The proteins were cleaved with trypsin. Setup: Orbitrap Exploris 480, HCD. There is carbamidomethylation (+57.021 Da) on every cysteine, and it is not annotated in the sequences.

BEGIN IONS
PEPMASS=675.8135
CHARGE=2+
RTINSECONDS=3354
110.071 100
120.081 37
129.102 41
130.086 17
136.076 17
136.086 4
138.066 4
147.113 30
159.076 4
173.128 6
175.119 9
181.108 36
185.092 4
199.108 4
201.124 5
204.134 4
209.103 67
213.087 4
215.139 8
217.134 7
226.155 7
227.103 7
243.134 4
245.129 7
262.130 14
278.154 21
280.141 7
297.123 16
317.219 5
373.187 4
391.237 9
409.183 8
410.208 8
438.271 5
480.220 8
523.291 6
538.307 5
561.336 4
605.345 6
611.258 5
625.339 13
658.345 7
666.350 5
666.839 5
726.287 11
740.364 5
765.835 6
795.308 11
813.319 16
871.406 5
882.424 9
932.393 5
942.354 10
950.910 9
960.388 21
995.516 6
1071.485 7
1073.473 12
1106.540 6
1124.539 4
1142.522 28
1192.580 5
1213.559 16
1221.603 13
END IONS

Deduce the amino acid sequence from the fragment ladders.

The precursor sits at m/z 675.8135 with charge 2+, so the neutral mass is 1349.612 Da.

y-ion ladder, read starting at the C-terminus, from H2O plus a proton (19.018):
y1 147.113: +128.095 = K
y2 278.154: +131.041 = M
y3 391.237: +113.083 = L/I
y4 538.307: +147.070 = F
y5 625.339: +87.032 = S
y6 740.364: +115.025 = D
y7 871.406: +131.042 = M
y9 1071.485: +200.079 = a gap that may be A + E (this step gives no order)
y10 1142.522: +71.037 = A
y11 1213.559: +71.037 = A
Gap from the last y ion to MH+: 137.06 = H

b series, N-terminal end first, starting from the mass of a proton (1.007):
b2 209.103: +208.096 = a gap that may be A + H (this step gives no order)
b3 280.141: +71.038 = A
b4 409.183: +129.042 = E
b5 480.220: +71.037 = A
b6 611.258: +131.038 = M
b7 726.287: +115.029 = D
b8 813.319: +87.032 = S
b9 960.388: +147.069 = F
b10 1073.473: +113.085 = L/I
What is left from the last b ion to MH+ less water: 259.14 = a gap that may be K + M (this step gives no order)

Match = HAAEAMDSFLMK, mass (calc.) = 1349.611 Da. The steps do not tell L from I, so the letters chosen there are not shown by the ladders.

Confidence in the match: 99%
What each peak is: 110.071 = immonium H | 120.081 = immonium F | 129.102 = y1-18 | 130.086 = y1-17 | 147.113 = y1 | 181.108 = a2 | 209.103 = b2 | 262.130 = b3-18 | 278.154 = y2 | 280.141 = b3 | 391.237 = y3 | 409.183 = b4 | 480.220 = b5 | 538.307 = y4 | 611.258 = b6 | 625.339 = y5 | 726.287 = b7 | 740.364 = y6 | 795.308 = b8-18 | 813.319 = b8 | 871.406 = y7 | 932.393 = a9 | 960.388 = b9 | 1071.485 = y9 | 1073.473 = b10 | 1142.522 = y10 | 1213.559 = y11